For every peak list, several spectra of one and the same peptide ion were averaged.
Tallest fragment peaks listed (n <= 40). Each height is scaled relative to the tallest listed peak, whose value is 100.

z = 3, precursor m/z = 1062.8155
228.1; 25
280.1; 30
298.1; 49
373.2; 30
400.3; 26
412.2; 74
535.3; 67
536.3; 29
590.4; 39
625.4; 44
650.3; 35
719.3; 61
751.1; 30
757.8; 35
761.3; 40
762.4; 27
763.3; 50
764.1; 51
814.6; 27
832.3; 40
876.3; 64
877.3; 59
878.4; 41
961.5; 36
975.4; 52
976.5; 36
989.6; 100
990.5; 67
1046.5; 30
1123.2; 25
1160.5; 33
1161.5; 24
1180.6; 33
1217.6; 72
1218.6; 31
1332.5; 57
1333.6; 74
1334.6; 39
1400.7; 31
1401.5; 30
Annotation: y4 535.3 | y5 +D 650.3 | y6 +I 763.3 | y7 +D 878.4 | y8 +P 975.4 | y9 +A 1046.5 | y10 +N 1160.5 | y11 +G 1217.6 | y12 +N(+0.98) 1332.5 | b6 761.3 | b7 +D 876.3 | b13++ 757.8 | b14++ +N 814.6 | y4 iso1 536.3 | y8 iso1 976.5 | y10 iso1 1161.5 | y11 iso1 1218.6
Peptide candidates:
#1 N(+0.98)FFDHVDIPAEN(+0.98)INLLN(+0.98)GNAPDIDAEC(+57.02)R [0.50]
#2 N(+0.98)FFDHVDIPAENIN(+0.98)LLN(+0.98)GNAPDIDAEC(+57.02)R [0.20]
#3 N(+0.98)FFDHVDIPAENINLLN(+0.98)GN(+0.98)APDIDAEC(+57.02)R [0.15]
#4 N(+0.98)FFDHVDIPAEN(+0.98)INLLNGN(+0.98)APDIDAEC(+57.02)R [0.05]
Taxon: Escherichia coli

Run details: The sample derives from Escherichia coli. Fragmented by HCD. Fragment masses are of low resolution, good to about 0.5 m/z.